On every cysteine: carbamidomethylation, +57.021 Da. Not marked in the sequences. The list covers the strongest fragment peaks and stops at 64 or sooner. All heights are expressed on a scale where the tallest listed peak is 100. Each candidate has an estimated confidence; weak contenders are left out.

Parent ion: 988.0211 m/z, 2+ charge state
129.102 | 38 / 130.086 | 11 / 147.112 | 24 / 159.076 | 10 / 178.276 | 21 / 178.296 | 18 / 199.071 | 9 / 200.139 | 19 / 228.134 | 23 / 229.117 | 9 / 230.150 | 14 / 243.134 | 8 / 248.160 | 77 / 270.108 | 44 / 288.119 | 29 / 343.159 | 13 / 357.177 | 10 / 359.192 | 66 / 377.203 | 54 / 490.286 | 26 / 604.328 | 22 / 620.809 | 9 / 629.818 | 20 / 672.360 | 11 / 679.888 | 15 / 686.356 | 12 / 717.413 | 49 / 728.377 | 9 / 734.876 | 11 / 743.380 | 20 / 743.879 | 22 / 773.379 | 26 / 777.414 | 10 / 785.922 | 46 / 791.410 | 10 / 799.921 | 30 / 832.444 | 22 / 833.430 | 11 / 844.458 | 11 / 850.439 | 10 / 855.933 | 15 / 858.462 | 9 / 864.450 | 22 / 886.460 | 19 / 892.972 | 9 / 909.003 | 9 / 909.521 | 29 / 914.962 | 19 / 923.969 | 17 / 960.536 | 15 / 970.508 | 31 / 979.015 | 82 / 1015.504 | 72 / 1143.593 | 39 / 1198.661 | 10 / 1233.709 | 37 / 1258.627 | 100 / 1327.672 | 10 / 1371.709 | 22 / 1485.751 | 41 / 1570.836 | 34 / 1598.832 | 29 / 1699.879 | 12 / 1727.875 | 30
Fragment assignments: y1 +K = 147.112; y2 +T = 248.160; y3 +E = 377.203; y4 +I = 490.286; y5 +N = 604.328; y6 +L = 717.413; y7 +D = 832.444; y8 +K = 960.536; y11^2+ +RLE = 679.888; y14^2+ +LSE = 844.458; b2 +AS = 159.076; b3 +E = 288.119; b7 = 773.379; b8 +L = 886.460; b9 +E = 1015.504; b10 +K = 1143.593; b11 +D = 1258.627; b11^2+ = 629.818; b12 +L = 1371.709; b12^2+ = 686.356; b13 +N = 1485.751; b13^2+ = 743.380; b14 +I = 1598.832; b14^2+ = 799.921; b15 +E = 1727.875; b15^2+ = 864.450; b16^2+ +T = 914.962; y1-18 = 129.102; y1-17 = 130.086; y2-18 = 230.150; y3-18 = 359.192; b3-18 = 270.108; b11-18^2+ = 620.809; b14-17^2+ = 791.410; b15-17^2+ = 855.933; a8 = 858.462; a14 = 1570.836; a15 = 1699.879; precursor-18^2+ = 979.015; int. LN-28 = 200.139; int. LN = 228.134; int. DL = 229.117; int. EL = 243.134; int. DLN = 343.159; int. NIE = 357.177; b13^2+ 13C = 743.879
Peptide candidates:
  ASELSERLEKDLNIETK, 0.99
Elemental formula: C83H143N23O32 | Error: +0.4 ppm | Intensity explained: 81% | Bonds covered: 13 of 16 | Residues the ladder does not order: A1-S2, L4-E6

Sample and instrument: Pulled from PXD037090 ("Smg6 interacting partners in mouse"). Sample species: Mus musculus. Sample conditions: material: chromatoid body from testis; genotype: Smg6 germ-cell conditional knockout (Ngn3-Cre); extract: DDX4 immunoprecipitation (chromatoid body isolation). Proteins were proteolysed with trypsin. Precursors were fragmented using HCD; instrument: LTQ Orbitrap Elite.